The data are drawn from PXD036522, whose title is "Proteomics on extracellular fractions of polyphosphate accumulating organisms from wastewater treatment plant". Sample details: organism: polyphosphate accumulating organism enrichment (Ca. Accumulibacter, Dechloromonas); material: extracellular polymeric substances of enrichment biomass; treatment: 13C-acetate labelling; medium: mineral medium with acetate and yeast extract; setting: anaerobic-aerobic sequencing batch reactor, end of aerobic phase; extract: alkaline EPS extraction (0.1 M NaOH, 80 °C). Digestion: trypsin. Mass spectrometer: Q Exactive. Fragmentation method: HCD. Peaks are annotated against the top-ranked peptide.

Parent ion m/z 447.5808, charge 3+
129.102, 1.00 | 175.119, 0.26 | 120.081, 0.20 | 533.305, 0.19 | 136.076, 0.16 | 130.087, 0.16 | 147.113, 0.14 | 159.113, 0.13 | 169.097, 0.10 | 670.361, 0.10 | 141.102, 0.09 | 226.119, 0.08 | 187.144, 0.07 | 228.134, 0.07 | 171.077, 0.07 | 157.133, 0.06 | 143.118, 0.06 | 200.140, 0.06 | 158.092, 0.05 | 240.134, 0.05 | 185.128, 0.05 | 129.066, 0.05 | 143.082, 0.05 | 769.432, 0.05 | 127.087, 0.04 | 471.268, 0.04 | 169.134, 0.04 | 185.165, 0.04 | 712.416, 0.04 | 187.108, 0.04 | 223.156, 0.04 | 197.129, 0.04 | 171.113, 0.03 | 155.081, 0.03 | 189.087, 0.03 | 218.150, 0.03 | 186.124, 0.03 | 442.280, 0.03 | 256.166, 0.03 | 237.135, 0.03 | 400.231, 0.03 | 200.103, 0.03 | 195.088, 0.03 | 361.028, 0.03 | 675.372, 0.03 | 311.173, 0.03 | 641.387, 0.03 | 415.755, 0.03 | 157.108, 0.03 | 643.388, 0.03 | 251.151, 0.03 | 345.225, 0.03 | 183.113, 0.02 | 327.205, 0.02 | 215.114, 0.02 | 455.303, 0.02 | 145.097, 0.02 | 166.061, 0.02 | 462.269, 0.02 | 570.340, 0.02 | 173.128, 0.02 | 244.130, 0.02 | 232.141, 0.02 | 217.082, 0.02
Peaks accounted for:
mz,ion
175.119,y1
232.141,y2
345.225,y3
533.305,y5
670.361,y6
769.432,y7
217.082,b2
157.108,y1-18
158.092,y1-17
215.114,y2-17
189.087,a2
Match: TDKGGIVHSTIGR (99%)
Chemical formula: C56H97N19O19 | Precursor error: -0.2 ppm | Explained intensity: 18% | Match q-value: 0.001